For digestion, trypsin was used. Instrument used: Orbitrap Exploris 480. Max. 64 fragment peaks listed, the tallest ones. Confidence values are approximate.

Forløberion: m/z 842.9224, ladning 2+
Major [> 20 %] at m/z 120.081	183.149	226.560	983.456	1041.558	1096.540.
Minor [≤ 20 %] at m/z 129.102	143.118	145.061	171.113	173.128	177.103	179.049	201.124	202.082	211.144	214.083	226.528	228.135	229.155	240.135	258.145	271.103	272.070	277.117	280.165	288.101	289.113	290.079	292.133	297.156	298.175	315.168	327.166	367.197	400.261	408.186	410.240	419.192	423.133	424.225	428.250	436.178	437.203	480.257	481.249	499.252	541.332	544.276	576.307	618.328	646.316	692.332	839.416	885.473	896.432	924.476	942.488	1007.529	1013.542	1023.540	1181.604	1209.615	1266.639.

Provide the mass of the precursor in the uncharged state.
(m/z − 1.00728) × 2 = 1683.830 Da.

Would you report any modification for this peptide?
None.

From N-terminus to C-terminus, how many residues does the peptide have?
16 residues.

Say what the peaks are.
120.08: imm. F, 240.14: int SLG-H2O, 258.15: int SLG, 288.10: b3-H2O, 419.19: b4, 480.26: y4, 692.33: y6, 839.42: y7, 896.43: y8, 983.46: y9, 1096.54: y10, 1209.62: y11, 1266.64: y12

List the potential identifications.
MSSLGIISGFPDGTFR [very high, 99%]

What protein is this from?
SLH domain-containing protein (CBS1_02230, A0ABX5QR12), residues 41 to 56.

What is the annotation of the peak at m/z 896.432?
What appears at m/z 896.432 is y8, namely the last 8 residues (GFPDGTFR), charge 1+.

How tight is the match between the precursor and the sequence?
Theoretical m/z 842.9218; mass error +0.7 ppm.

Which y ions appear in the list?
y4, y6, y7, y8, y9, y10, y11 and y12.